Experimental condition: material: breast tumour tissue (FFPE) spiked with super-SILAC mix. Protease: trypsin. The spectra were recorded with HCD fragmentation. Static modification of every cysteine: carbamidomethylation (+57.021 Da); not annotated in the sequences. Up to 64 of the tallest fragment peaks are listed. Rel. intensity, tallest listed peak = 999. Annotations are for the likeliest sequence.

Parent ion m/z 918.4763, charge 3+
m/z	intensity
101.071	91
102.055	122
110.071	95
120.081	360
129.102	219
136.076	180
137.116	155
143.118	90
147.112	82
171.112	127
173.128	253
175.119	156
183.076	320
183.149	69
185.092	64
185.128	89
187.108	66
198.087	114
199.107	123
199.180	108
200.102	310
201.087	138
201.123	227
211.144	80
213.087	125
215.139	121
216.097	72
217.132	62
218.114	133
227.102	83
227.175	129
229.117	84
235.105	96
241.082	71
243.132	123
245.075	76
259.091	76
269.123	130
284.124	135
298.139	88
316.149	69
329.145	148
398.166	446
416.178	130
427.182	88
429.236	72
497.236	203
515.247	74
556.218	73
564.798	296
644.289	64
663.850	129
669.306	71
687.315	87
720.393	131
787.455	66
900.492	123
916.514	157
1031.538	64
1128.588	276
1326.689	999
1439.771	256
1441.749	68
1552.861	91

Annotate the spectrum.
y1+ at 175.119; y7+ at 916.514; y8+ at 1031.538; y9+ at 1128.588; y9++ at 564.798; y11+ at 1326.689; y11++ at 663.850; y12+ at 1439.771; y12++ at 720.393; y13+ at 1552.861; b2+ at 201.087; b3+ at 329.145; b4+ at 416.178; b5+ at 515.247; b6+ at 644.289; b2-H2O+ at 183.076; b4-H2O+ at 398.166; b5-H2O+ at 497.236; a1+ at 102.055; internal PT-CO at 171.112; internal SI-CO at 173.128; internal IP-CO at 183.149; internal PD-CO at 185.092; internal SV at 187.108; internal QS-H2O at 198.087; internal PT at 199.107; internal IL-CO at 199.180; internal AQ at 200.102; internal SI at 201.123; internal IP at 211.144; internal PD at 213.087; internal QS at 216.097; internal IL at 227.175; internal VE at 229.117; internal EE-H2O at 241.082; internal ED at 245.075; internal EE at 259.091; internal SVE-H2O at 298.139; internal SVE at 316.149; internal DSIL at 429.236; immonium Q at 101.071

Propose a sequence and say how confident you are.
{"[+42.0106]-SAQSVEEDSILIIPTPDEEEKILR": 0.99}

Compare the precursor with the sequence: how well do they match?
Computed m/z 918.4746, giving +1.9 ppm error.

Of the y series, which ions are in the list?
y1, y7, y8, y9, y11, y12 and y13.

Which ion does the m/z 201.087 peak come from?
The signal at m/z 201.087 is annotated b2+: the first 2 residues (SA), charge 1+.

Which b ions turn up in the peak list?
b2, b3, b4, b5 and b6.